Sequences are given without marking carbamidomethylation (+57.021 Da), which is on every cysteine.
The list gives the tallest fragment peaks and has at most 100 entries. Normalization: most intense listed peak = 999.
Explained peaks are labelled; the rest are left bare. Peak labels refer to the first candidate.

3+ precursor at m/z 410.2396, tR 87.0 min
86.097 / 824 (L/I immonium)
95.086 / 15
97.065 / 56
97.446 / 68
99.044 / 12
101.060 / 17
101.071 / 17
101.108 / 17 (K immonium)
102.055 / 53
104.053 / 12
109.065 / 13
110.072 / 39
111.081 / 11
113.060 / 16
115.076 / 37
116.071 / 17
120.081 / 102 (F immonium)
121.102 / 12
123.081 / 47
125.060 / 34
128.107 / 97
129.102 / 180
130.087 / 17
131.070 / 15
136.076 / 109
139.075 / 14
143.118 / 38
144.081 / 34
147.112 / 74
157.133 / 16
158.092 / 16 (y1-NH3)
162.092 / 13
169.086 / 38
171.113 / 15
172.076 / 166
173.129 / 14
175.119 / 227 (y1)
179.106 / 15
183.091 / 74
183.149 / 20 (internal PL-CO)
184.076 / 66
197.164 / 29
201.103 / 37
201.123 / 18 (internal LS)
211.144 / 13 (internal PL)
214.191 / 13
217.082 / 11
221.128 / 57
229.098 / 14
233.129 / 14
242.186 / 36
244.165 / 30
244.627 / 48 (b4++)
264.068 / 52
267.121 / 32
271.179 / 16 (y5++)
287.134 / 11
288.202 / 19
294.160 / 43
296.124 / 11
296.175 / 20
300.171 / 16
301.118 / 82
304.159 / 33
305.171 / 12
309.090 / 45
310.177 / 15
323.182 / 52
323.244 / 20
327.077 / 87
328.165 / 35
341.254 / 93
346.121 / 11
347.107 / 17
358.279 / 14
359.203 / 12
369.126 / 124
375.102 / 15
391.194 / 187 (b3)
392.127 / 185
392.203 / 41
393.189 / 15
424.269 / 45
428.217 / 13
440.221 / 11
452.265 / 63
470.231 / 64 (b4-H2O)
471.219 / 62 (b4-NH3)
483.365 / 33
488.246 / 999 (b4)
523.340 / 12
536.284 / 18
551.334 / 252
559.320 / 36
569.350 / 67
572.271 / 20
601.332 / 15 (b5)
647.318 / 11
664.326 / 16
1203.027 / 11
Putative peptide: DFKPLSLPVGR, low, 50%

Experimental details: Sample species: Mus musculus. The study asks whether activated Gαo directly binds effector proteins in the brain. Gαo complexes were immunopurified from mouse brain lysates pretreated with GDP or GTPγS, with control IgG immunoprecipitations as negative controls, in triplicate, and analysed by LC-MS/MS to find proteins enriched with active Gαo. Experimental condition: material: whole brain lysate immunoprecipitate; treatment: control IgG IP; extract: gel plug in-gel tryptic digest. Peptides were generated by digestion with trypsin. Which instrument and fragmentation? Q Exactive Plus and HCD.